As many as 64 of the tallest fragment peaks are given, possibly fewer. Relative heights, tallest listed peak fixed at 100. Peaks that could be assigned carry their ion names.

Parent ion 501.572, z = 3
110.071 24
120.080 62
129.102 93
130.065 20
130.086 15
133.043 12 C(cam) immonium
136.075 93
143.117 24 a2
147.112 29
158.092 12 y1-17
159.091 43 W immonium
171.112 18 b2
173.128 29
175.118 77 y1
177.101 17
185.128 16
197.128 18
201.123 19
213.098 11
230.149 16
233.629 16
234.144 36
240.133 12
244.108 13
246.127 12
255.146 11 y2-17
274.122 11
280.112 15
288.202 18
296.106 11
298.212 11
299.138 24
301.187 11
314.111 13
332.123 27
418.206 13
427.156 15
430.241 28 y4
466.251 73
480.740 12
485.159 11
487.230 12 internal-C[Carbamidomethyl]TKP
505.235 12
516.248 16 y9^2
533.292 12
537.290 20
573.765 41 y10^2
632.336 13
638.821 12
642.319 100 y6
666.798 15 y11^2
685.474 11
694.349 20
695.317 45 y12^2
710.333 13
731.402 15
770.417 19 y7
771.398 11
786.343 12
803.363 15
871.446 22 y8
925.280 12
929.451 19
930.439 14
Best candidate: LGWDC[Carbamidomethyl]TKPDGTPR [0.99]
Calculated monoisotopic mass: 1501.6984 Da
Explained intensity: 33%
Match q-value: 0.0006
Order not shown by the fragments: P8-D9, G10-P12

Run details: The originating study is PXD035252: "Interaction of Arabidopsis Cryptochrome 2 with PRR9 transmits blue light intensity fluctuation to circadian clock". The sample under study is from Arabidopsis thaliana. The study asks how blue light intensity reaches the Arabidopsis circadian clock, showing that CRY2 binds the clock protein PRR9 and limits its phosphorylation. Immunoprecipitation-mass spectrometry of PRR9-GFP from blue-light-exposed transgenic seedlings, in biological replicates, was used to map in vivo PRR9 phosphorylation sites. Recorded for this sample: genotype: PRR9:PRR9-GFP transgenic; material: seedlings; treatment: blue light 40 µmol m-2 s-1; time: 5 h blue light from ZT0 (ZT5); medium: MS medium with 3% sucrose; extract: GFP-Trap immunoprecipitation of PRR9-GFP, on-bead trypsin digest. The peptides come from proteins digested with trypsin. For these measurements the instrument was Orbitrap Fusion Lumos and fragmentation was done by HCD.